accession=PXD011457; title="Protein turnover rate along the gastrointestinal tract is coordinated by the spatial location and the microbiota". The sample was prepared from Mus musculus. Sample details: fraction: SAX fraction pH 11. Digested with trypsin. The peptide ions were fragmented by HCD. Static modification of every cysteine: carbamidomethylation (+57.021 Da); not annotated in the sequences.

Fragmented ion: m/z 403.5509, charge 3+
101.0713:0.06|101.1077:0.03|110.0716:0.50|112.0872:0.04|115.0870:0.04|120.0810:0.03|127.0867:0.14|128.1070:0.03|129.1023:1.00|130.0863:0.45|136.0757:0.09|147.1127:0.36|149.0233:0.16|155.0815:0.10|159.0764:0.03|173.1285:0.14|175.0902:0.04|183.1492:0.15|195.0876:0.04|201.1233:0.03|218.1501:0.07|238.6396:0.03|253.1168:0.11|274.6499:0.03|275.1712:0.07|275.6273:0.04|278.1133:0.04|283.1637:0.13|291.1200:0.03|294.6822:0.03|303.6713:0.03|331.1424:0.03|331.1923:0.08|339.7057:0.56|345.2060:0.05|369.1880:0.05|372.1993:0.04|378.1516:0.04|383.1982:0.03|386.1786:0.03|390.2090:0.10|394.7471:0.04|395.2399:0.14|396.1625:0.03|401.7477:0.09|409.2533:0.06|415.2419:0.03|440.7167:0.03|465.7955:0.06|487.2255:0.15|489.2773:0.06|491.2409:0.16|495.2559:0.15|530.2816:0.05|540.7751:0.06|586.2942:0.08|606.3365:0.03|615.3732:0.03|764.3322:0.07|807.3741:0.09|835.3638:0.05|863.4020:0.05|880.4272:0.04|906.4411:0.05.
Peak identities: y1 (147.1127), y2 (218.1501), y3 (275.1712), y5 (495.2559), y9 (880.4272), y9 2+ (440.7167), y10 2+ (491.2409), y11 2+ (540.7751), y1-H2O (129.1023), y1-NH3 (130.0863), y2-NH3 (201.1233), y9-NH3 (863.4020), a1 (101.1077), int GYG (278.1133), int TGGR (372.1993), int GGRN[+0.9840] (386.1786), imm R-NH3 (112.0872), imm Y (136.0757)
Assignment: KVTGGRN[+0.9840]GYGAK (prob. 0.95)
Chemical formula: C51H85N17O17 | Error: -0.1 ppm | Cleavages seen: 7 of 11 | Precursor neutral mass: 1207.631 Da